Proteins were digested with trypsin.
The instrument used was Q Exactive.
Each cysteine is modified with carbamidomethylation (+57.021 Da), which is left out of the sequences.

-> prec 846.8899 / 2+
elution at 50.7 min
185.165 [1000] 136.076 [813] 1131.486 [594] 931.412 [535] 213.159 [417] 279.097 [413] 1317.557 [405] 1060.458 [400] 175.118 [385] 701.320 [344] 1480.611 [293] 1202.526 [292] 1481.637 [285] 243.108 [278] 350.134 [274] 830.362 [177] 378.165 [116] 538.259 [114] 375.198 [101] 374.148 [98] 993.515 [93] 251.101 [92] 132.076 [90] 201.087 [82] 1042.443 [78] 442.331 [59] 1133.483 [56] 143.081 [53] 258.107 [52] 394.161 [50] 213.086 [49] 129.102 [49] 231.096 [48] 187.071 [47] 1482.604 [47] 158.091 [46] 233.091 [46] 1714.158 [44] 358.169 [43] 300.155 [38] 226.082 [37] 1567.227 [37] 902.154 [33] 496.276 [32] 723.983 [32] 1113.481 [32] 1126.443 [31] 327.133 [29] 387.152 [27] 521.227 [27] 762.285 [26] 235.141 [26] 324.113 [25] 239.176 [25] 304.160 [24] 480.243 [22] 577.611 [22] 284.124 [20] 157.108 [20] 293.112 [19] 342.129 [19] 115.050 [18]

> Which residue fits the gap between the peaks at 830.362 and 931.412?
They sit 101.050 apart, and that matches threonine (T) (residue mass 101.048).

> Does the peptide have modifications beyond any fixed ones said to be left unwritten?
The answer is no.

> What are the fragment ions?
imm. Y 136.076, internal AA 143.081, y1-H2O+ 157.108, y1-NH3+ 158.091, y1+ 175.118, a2+ 185.165, internal DA 187.071, internal AE 201.087, internal ET-H2O 213.086, b2+ 213.159, internal ET 231.096, internal YD-CO 251.101, internal DAA 258.107, internal YD 279.097, internal EY 293.112, y2+ 304.160, internal YY 327.133, internal YDA 350.134, y3-NH3+ 358.169, y3+ 375.198, internal VYD 378.165, internal DAAE 387.152, internal TEY 394.161, y4-NH3+ 521.227, y4+ 538.259, y5+ 701.320, y6+ 830.362, y7+ 931.412, y8-H2O+ 1042.443, y8+ 1060.458, y9-H2O+ 1113.481, y9+ 1131.486, y10+ 1202.526, y11+ 1317.557, y12+ 1480.611

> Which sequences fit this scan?
LVYDAAETEYYAER
P(correct): 99%

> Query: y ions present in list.
y1, y2, y3, y4, y5, y6, y7, y8, y9, y10, y11 and y12.